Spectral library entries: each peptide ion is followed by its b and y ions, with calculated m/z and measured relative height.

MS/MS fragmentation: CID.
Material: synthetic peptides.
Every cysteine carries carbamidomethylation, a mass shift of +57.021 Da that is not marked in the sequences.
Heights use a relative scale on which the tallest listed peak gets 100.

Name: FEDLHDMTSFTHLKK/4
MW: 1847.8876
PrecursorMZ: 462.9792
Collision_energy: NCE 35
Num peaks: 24
147.113 2 y1
275.208 1 y2
277.118 15 b2
321.648 9 b5++
379.161 4 b6++
387.237 2 y6++
388.292 3 y3
392.145 16 b3
430.753 5 y7++
448.896 5 y11+++
481.277 11 y8++
486.590 28 y12+++
487.875 1 b12+++
495.205 2 b8++
525.351 100 y4
538.721 1 b9++
546.797 6 y9++
567.947 41 y14+++
604.311 16 y10++
626.398 2 y5
642.288 2 b5
672.840 7 y11++
729.382 1 y12++
787.851 1 b13++

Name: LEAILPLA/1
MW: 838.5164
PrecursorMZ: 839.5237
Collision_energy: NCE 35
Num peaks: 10
243.134 2 b2
300.192 26 y3
314.171 16 b3
413.276 18 y4
427.255 53 b4
526.360 3 y5
540.339 100 b5
597.397 3 y6
637.392 12 b6
750.476 32 b7

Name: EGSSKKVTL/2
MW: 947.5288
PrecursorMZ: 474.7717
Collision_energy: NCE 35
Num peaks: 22
187.071 14 b2
233.150 72 y2
245.119 3 b5++
274.103 11 b3
294.708 3 y5++
309.166 1 b6++
332.218 8 y3
338.224 11 y6++
358.701 12 b7++
361.135 9 b4
381.740 43 y7++
409.224 64 b8++
410.250 92 y8++
460.313 39 y4
489.230 4 b5
588.408 28 y5
617.325 41 b6
675.440 38 y6
716.394 100 b7
762.472 7 y7
817.441 13 b8
819.493 12 y8